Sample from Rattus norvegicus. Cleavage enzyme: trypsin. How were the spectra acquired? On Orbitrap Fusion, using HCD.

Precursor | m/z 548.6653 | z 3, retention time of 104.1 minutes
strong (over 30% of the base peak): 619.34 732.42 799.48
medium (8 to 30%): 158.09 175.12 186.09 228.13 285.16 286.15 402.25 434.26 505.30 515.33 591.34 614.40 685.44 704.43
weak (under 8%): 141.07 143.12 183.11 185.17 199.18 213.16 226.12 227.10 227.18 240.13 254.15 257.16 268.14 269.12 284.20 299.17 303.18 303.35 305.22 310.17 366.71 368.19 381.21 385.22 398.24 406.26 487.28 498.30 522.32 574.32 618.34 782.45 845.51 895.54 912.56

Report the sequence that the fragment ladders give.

The precursor has m/z 548.6653 and charge 3+, which gives a neutral mass of 1642.974 Da.

Start at 19.018 (water plus a proton) and follow the y series from the C-terminus:
y1 175.12: +156.10 = R
y2 303.18: +128.06 = Q
y3 402.25: +99.07 = V
y4 515.33: +113.08 = L/I
y5 614.40: +99.07 = V
y6 685.44: +71.04 = A
y7 799.48: +114.04 = N
y8 912.56: +113.08 = L/I
From: last y ion; to: whole peptide (MH+); difference: 731.42 = residues not identified by this step

With a proton (1.007) as the starting point, the b ladder from the N-terminus reads:
b1 434.26: +433.25 = E with the terminal +304.21
b2 505.30: +71.04 = A
b3 619.34: +114.04 = N
b4 732.42: +113.08 = L/I
b5 845.51: +113.09 = L/I

Answer: the peptide is [TMTpro]-EANLLNAVIVQR, with calculated mass 1642.969 Da. Caveat: nothing in these steps tells L from I.

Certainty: almost certain, 99%
Ion assignments: y1 175.12, y2 303.18, y3 402.25, y4 515.33, y5 614.40, y6 685.44, y7 799.48, y8 912.56, b1 434.26, b2 505.30, b3 619.34, b4 732.42, b5 845.51, y1-NH3 158.09, y2-NH3 286.15, y3-NH3 385.22, y4-NH3 498.30, y7-NH3 782.45, y8-NH3 895.54, b2-H2O 487.28, a1 406.26, a3 591.34, a4 704.43, int VI-CO 185.17, int AN 186.09, int LL-CO 199.18, int VI 213.16, int LL 227.18, int NL 228.13, int AVI 284.20, int NAV 285.16, int ANL 299.17, int LNAV 398.24, cleaved tag 305.22